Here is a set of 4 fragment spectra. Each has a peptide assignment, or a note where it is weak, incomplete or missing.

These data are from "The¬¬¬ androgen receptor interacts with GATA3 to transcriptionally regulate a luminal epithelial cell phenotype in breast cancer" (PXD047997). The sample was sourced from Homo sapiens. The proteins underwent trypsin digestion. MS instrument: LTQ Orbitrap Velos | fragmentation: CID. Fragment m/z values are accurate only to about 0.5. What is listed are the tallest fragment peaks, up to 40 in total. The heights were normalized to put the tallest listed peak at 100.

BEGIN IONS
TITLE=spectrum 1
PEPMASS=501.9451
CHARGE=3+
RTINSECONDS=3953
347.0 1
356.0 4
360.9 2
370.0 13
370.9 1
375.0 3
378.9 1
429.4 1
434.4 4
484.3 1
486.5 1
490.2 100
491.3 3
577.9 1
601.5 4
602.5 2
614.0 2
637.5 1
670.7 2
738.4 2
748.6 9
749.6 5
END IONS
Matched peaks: {"601.5": "y(5)", "748.6": "y(6)", "375.0": "y(6)++", "370.0": "b(6)-H2O++", "614.0": "b(10)-H2O++", "670.7": "b(11)-H2O++", "490.2": "b(4)-H2O or y(8)-H2O++", "602.5": "y(5) isotope", "749.6": "y(6) isotope"}
Top hit: ELHQFTFDLLIK [0.90]
Residues the ladder does not order: E1-T6, D8-K12

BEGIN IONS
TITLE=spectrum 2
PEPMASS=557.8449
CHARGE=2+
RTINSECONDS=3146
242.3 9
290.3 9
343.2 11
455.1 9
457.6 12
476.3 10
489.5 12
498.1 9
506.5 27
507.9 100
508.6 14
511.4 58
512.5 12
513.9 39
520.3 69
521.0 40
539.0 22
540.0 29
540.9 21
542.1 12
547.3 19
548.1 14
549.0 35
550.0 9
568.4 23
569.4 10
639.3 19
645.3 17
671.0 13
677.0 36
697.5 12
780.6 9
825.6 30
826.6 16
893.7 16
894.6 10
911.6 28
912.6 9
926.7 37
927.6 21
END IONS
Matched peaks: {"476.3": "y(4)", "242.3": "b(2)", "511.4": "b(5)", "639.3": "b(6)", "549.0": "precursor-H2O++", "512.5": "b(5) isotope"}
Top hit: LQGVIKSLEK [0.50]; alternatively VAATTAIRRR [0.10]

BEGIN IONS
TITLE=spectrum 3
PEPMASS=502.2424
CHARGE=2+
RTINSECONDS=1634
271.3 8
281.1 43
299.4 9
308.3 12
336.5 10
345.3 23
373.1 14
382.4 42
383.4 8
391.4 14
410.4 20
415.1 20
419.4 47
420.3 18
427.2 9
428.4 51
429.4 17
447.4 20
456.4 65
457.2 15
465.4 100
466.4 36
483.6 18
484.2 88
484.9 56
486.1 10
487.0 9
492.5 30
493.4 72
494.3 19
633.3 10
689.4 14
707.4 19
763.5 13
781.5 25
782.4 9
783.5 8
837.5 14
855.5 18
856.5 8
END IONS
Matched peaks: -
Top hit: no reliable match

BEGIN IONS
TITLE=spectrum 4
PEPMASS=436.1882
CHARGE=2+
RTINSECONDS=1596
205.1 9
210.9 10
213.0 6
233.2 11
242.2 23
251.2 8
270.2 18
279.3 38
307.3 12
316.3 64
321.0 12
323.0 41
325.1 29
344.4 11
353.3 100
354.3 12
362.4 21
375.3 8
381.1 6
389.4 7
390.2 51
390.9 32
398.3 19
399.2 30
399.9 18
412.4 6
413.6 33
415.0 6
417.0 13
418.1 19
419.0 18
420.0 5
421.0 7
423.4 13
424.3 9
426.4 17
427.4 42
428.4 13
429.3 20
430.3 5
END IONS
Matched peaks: -
Top hit: not identified